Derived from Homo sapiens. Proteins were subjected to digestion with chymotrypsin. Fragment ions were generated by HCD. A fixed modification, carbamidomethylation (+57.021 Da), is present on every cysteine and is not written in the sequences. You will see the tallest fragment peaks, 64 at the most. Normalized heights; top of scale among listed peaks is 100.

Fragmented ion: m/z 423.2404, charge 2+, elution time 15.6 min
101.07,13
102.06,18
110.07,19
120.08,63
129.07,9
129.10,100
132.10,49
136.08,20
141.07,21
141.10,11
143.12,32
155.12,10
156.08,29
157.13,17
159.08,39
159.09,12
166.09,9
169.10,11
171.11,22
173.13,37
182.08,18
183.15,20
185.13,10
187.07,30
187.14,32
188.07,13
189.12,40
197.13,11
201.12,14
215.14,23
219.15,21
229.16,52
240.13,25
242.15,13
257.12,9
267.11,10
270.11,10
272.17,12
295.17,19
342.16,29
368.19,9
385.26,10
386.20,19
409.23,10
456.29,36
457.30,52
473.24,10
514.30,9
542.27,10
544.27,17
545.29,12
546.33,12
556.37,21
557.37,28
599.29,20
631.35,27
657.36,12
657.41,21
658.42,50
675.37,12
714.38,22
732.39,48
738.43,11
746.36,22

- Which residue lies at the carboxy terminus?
  Residue: leucine or isoleucine (L/I).

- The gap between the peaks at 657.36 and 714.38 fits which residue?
  Gap 57.02: glycine (G), residue mass 57.02.

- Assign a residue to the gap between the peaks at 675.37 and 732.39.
  A residue mass of 57.02, that of glycine (G), matches the observed gap of 57.02.

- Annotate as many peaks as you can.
  132.10,y(1) +L
189.12,y(2) +G
546.33,y(6)
675.37,y(7) +E
732.39,y(8) +G
171.11,b(2) +LG
657.36,b(7)
714.38,b(8) +G
242.15,y(3)-18
143.12,a(2)
102.06,imm(E)

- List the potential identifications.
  {"LGEKASAGL": "99%"}

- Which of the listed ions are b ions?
  b2, b7 and b8.

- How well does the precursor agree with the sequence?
  m/z (calc) = 423.2400; error = +1.0 ppm.

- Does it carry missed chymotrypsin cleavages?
  1 found, after L1.